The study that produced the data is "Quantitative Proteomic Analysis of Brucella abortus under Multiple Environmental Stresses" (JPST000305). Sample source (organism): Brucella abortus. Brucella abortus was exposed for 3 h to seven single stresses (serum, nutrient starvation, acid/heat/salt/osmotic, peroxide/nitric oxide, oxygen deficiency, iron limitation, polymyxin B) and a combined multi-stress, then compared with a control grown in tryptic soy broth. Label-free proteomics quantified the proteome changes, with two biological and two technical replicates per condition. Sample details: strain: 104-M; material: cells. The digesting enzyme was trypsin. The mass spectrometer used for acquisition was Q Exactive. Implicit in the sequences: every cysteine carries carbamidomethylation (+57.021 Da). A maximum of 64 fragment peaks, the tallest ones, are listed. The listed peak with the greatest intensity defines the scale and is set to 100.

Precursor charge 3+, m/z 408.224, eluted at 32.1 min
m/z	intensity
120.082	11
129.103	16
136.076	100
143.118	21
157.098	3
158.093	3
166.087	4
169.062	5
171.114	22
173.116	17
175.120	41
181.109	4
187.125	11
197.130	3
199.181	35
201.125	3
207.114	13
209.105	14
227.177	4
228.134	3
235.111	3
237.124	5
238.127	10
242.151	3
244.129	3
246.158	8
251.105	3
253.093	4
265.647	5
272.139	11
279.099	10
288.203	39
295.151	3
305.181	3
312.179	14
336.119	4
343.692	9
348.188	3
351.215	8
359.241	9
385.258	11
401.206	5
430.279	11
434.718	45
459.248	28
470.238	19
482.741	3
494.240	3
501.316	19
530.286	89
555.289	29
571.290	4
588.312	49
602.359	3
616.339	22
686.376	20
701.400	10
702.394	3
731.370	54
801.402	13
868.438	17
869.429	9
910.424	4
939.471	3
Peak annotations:
y1+ +R: 175.120
y2+ +A: 246.158
y3+ +L: 359.241
y4+ +A: 430.279
y5+ +A: 501.316
y6+ +D: 616.339
y7+ +D: 731.370
y8+ +H: 868.438
y8++: 434.718
y9+ +A: 939.471
y9++: 470.238
y11++ +GL: 555.289
b2+ +IG: 171.114
y1-NH3+: 158.093
a2+: 143.118
int GLA: 242.151
First choice: IGLAHDDAALAR (prob. 99%)
Modified residues: none | Calculated mass: 1221.6466 Da | Residues whose order the peaks leave open: none